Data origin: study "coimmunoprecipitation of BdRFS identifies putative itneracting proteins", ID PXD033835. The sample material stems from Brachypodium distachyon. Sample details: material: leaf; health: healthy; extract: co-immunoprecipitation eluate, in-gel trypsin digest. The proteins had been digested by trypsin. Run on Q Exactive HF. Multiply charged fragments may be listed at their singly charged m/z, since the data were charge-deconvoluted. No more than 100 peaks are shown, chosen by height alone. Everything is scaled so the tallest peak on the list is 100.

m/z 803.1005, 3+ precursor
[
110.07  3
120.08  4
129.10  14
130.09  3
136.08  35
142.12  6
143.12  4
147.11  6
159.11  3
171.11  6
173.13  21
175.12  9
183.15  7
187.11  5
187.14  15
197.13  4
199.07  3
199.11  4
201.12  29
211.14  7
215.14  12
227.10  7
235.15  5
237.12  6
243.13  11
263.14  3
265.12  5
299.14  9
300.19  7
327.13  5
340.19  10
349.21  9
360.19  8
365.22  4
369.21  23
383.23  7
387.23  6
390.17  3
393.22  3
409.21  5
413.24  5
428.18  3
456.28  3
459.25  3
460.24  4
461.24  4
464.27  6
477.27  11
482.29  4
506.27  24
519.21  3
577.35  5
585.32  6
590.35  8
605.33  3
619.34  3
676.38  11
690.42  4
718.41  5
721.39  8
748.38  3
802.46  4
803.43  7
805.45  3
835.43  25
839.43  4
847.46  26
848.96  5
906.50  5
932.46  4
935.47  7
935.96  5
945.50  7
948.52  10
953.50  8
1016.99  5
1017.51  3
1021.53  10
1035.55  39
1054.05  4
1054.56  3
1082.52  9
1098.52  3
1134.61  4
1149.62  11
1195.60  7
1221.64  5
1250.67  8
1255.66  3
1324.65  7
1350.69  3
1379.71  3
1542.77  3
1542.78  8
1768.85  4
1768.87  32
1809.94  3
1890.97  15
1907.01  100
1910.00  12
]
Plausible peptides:
- VYKDVIEPLESVSINMIQTTK (almost certain, 99%)
Formula: C107H179N25O35S
Error: +3.3 ppm
Bond coverage: 15 of 20
Source protein: PsbP C-terminal domain-containing protein (LOC100840391, A0A0Q3SFS4)
Ion assignments:
mz,ion
129.10,y(1)-H2O
130.09,y(1)-NH3
136.08,imm(Y)
147.11,y(1)
235.15,a(2)
263.14,b(2)
300.19,int VSI
340.19,int IEP
349.21,y(3)
387.23,int SVSI
456.28,int KDVI
459.25,y(4)-H2O
460.24,y(4)-NH3
477.27,y(4)
590.35,y(5)
605.33,b(5)
690.42,a(6)
718.41,b(6)
721.39,y(6)
835.43,y(7)
847.46,b(7)
948.52,y(8)
1021.53,b(18)-NH3(2+)
1035.55,y(9)
1134.61,y(10)
1221.64,y(11)
1255.66,b(11)-H2O
1350.69,y(12)